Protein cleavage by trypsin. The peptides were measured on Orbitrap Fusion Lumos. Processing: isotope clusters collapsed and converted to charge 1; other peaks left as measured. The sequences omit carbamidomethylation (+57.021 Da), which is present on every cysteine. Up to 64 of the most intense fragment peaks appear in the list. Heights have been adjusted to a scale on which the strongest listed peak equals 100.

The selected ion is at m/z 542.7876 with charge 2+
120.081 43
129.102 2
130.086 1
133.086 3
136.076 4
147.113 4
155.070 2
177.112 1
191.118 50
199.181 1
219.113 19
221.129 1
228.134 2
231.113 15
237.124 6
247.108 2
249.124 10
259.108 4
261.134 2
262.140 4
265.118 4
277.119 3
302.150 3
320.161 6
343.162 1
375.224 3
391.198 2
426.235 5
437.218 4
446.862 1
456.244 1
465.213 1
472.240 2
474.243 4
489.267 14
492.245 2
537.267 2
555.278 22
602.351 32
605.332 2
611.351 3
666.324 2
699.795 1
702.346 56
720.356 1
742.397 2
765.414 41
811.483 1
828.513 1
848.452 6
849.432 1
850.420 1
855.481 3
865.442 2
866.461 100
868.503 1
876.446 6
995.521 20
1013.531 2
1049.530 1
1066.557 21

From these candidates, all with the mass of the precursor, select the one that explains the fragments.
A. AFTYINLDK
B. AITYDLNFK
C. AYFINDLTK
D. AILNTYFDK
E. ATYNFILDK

Best fit: A

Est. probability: 0.99
Peak labels: imm F (120.081), y1-H2O (129.102), y1-NH3 (130.086), imm Y (136.076), y1 (147.113), a2 (191.118), b2 (219.113), internal FT-CO (221.129), internal IN (228.134), internal FT-H2O (231.113), internal TY-CO (237.124), internal TY-H2O (247.108), internal FT (249.124), y2 (262.140), internal TY (265.118), b3-H2O (302.150), b3 (320.161), internal NLD (343.162), y3 (375.224), internal YIN (391.198), internal INLD (456.244), b4-H2O (465.213), y4-NH3 (472.240), y4 (489.267), internal TYIN (492.245), y5 (602.351), y6 (765.414), y7-H2O (848.452), y7-NH3 (849.432), y7 (866.461), y8-H2O (995.521), y8 (1013.531)